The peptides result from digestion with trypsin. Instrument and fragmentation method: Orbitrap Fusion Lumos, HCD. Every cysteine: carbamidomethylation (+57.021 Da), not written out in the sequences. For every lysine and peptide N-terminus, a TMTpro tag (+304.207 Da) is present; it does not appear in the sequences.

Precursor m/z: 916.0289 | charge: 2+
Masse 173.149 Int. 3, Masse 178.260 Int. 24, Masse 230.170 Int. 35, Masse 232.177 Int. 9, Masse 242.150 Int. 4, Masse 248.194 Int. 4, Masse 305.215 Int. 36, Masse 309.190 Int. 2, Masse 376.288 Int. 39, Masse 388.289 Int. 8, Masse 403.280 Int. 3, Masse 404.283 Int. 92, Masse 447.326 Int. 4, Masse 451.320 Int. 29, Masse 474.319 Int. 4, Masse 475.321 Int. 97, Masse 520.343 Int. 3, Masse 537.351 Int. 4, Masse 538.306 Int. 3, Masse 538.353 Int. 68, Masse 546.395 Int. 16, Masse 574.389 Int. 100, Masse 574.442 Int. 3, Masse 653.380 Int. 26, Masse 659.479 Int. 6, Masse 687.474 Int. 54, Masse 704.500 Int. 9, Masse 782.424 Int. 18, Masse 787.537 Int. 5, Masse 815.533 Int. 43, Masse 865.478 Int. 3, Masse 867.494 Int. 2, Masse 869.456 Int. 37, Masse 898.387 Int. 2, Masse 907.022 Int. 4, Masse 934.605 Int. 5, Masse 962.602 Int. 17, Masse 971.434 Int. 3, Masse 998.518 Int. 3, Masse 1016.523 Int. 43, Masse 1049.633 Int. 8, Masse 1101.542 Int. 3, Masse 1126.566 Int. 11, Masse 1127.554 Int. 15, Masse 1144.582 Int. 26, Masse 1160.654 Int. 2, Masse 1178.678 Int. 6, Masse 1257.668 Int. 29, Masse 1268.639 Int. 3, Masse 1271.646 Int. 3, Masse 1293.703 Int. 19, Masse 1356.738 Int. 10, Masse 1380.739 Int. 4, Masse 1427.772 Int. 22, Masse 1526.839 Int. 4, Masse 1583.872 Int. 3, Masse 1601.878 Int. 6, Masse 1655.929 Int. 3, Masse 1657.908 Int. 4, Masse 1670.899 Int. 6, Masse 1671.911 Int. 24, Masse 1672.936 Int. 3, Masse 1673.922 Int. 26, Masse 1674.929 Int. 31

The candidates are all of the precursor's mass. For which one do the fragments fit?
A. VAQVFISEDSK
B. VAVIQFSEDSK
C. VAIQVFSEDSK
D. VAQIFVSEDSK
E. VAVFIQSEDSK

Answer: B

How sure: high, 99%
Annotated peaks:
mz,ion
451.320,y1
538.353,y2
653.380,y3
782.424,y4
869.456,y5
1016.523,y6
1144.582,y7
1257.668,y8
1356.738,y9
1427.772,y10
404.283,b1
475.321,b2
574.389,b3
687.474,b4
815.533,b5
962.602,b6
1049.633,b7
1178.678,b8
1293.703,b9
1380.739,b10
520.343,y2-H2O
998.518,y6-H2O
1126.566,y7-H2O
1127.554,y7-NH3
376.288,a1
447.326,a2
546.395,a3
659.479,a4
787.537,a5
934.605,a6
907.022,precursor-H2O++
242.150,int(IQ)
305.215,whole tag